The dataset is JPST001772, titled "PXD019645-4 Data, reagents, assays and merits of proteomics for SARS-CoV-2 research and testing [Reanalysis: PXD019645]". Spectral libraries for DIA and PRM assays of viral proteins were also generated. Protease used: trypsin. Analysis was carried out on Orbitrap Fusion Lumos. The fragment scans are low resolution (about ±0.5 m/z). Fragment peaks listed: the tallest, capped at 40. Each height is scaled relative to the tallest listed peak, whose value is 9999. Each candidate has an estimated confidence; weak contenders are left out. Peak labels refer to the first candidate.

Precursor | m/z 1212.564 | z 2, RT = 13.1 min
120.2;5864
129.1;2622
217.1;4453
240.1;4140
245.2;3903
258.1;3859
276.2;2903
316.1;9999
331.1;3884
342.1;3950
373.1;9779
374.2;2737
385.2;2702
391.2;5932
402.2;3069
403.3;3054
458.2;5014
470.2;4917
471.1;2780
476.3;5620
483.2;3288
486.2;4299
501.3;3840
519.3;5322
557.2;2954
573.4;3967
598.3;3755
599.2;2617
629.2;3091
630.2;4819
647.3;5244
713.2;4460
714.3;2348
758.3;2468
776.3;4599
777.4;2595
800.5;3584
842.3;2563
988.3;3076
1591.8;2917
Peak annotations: 276.2 = y2 +EK, 519.3 = y4 +KD, 647.3 = y5 +Q, 776.3 = y6 +E, 988.3 = y8 +PD, 129.1 = y1-H2O, 258.1 = y2-H2O, 501.3 = y4-H2O, 758.3 = y6-H2O, 316.1 = b3-H2O, 486.2 = b5-H2O, 573.4 = b6-H2O, 476.3 = a5, 391.2 = y3 or b4, 120.2 = immonium F, 777.4 = y6 iso1
Candidates:
  EGFGLSENPFASLSPDEQKDEK - good
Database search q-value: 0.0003